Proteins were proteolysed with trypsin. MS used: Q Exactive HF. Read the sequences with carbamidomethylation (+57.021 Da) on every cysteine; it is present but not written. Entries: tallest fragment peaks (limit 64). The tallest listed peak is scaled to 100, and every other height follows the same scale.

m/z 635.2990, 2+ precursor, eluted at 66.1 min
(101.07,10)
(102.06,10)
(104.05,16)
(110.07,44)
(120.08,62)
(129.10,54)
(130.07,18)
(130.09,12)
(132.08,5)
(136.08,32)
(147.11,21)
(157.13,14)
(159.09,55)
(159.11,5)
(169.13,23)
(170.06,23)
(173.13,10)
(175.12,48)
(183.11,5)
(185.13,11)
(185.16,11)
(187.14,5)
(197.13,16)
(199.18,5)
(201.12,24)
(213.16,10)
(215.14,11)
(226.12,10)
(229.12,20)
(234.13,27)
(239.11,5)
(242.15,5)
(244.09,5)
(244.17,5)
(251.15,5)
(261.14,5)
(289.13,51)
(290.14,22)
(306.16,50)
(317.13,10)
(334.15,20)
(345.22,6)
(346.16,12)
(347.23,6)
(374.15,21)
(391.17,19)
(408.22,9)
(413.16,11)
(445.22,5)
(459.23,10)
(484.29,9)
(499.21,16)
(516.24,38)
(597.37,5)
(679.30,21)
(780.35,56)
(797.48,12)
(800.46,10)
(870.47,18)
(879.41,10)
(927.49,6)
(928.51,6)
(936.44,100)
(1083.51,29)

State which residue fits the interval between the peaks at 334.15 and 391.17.
Measured gap 57.02 versus residue mass 57.02: a match to glycine (G).

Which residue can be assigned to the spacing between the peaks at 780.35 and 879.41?
The gap comes to 99.06. The residue that fits is valine (V), residue mass 99.07.

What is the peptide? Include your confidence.
WFGVTYPEDR
Match confidence: confident
Close rivals: none

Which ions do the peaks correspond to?
102.06 (imm. E), 120.08 (imm. F), 136.08 (imm. Y), 159.09 (imm. W), 173.13 (internal VT-CO), 175.12 (y1), 183.11 (internal VT-H2O), 201.12 (internal VT), 290.14 (y2), 306.16 (a2), 334.15 (b2), 391.17 (b3), 499.21 (y4-NH3), 516.24 (y4), 679.30 (y5), 780.35 (y6), 879.41 (y7), 936.44 (y8), 1083.51 (y9)

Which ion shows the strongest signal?
That peak, m/z 936.44, is y8: the last 8 residues (GVTYPEDR), charge 1+.

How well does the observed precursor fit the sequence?
Using the theoretical m/z of 635.2986, one obtains an error of +0.7 ppm.